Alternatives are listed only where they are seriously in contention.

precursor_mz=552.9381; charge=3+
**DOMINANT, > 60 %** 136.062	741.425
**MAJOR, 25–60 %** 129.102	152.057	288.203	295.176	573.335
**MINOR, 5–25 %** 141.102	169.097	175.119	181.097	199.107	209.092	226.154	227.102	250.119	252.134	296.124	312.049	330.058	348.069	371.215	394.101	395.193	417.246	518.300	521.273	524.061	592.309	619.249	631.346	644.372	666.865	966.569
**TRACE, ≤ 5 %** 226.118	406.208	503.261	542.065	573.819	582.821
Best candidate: EPAPES(+79.97)PKPAGVEIR (99%)
Mods: phosphorylation on S6
Theoretical neutral mass: 1655.7920 Da
Explained intensity: 57%
Source protein: Dihydropyrimidinase-like 3 (Dpysl3, E9PWE8)
Observed mass: 1655.792 Da
Order not shown by the fragments: E1-P2, A3-P4, E5-S6, P7-K8, G11-V12
Matched peaks:
- int. PA-CO, 141.102
- int. PA, 169.097
- y1, 175.119
- a2, 199.107
- b2-H2O, 209.092
- int. PAG, 226.118
- int. PK, 226.154
- b2, 227.102
- y2, 288.203
- y7²⁺, 371.215
- int. PES(+79.97), 394.101
- b4, 395.193
- y3, 417.246
- y10-H3PO4²⁺, 518.300
- y5, 573.335
- y11-H3PO4²⁺, 582.821
- int. PES(+79.97)PK, 619.249
- y12-H3PO4²⁺, 631.346
- y6, 644.372
- y13-H3PO4²⁺, 666.865
- y7, 741.425
- y9, 966.569

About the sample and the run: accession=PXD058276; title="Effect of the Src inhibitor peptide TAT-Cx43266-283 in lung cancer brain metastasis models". The material is from Mus musculus. Experimental condition: extract: phosphopeptides (titanium dioxide enrichment). The sample was digested using trypsin. Spectra were acquired on Q Exactive.